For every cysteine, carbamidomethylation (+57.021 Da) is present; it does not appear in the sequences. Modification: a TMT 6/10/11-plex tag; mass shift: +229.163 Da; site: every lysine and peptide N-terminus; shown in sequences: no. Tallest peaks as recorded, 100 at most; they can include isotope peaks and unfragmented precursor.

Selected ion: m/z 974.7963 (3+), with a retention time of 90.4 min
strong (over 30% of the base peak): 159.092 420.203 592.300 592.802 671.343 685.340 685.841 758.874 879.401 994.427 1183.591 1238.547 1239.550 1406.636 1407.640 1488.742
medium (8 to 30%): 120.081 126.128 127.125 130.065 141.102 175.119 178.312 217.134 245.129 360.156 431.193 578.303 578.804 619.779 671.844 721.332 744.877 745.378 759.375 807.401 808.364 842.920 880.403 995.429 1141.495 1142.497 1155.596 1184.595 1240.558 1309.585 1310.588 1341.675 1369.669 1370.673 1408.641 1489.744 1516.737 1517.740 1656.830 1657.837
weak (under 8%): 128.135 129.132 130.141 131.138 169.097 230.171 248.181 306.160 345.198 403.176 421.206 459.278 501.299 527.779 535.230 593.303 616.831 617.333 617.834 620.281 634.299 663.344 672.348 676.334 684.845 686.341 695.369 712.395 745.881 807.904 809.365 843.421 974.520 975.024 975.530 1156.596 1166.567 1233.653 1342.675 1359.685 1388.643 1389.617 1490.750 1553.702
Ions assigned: 175.12 = y1, 306.16 = y2, 420.20 = y3, 535.23 = y4, 634.30 = y5, 721.33 = y6, 808.36 = y7, 879.40 = y8, 994.43 = y9, 1141.50 = y10, 1238.55 = y11, 619.78 = y11^2, 1309.59 = y12, 1406.64 = y13, 1553.70 = y14, 345.20 = b1, 501.30 = b2, 712.40 = b4, 527.78 = b8^2, 1183.59 = b9, 592.30 = b9^2, 1369.67 = b10, 685.34 = b10^2, 1516.74 = b11, 758.87 = b11^2, 807.40 = b12^2, 842.92 = b13^2, 403.18 = y3-NH3, 1389.62 = y13-NH3, 695.37 = b4-NH3, 1166.57 = b9-NH3, 676.33 = b10-H2O^2, 1155.60 = a9, 1341.68 = a10, 1488.74 = a11, 141.10 = PA-CO internal, 169.10 = PA internal, 217.13 = FP-CO internal, 245.13 = FP internal, 360.16 = PFD internal, 431.19 = APFD internal, 120.08 = Imm-F, 159.09 = Imm-W, 230.17 = whole tag, 126.13 = tag reporter, 127.13 = tag reporter, 128.14 = tag reporter, 129.13 = tag reporter, 130.14 = tag reporter, 131.14 = tag reporter, 421.21 = y3 13C, 592.80 = b9^2 13C, 593.30 = b9^2 13C2, 620.28 = y11^2 13C, 685.84 = b10^2 13C, 686.34 = b10^2 13C2, 759.38 = b11^2 13C, 807.90 = b12^2 13C, 809.37 = y7 13C, 843.42 = b13^2 13C, 880.40 = y8 13C, 995.43 = y9 13C, 1142.50 = y10 13C, 1156.60 = a9 13C, 1184.60 = b9 13C, 1239.55 = y11 13C, 1240.56 = y11 13C2, 1310.59 = y12 13C, 1342.68 = a10 13C, 1370.67 = b10 13C, 1407.64 = y13 13C, 1408.64 = y13 13C2, 1489.74 = a11 13C, 1490.75 = a11 13C2, 1517.74 = b11 13C
Potential peptides:
- DRPNPSTGEWFPAPFDASSVDNMR	confident, 99%
Modifications: only the fixed ones | Elemental formula: C125[13C]4H189N34[15N]O41S | Intensity explained: 84% | Backbone bonds with an ion: 19 of 23 | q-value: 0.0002 | Neutral mass: 2921.367 Da

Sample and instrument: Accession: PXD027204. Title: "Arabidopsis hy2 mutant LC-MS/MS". Organism of origin: Arabidopsis thaliana. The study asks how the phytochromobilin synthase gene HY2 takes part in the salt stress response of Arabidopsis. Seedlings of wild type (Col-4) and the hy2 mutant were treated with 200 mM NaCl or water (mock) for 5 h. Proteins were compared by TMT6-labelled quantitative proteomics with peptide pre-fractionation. Conditions of this sample: strain: Col-4; material: seedlings; genotype: wild type; medium: half-strength Murashige and Skoog, 1% sucrose, agar; fraction: 5. For digestion, trypsin was used. Spectra were recorded on Orbitrap Fusion Lumos using HCD fragmentation.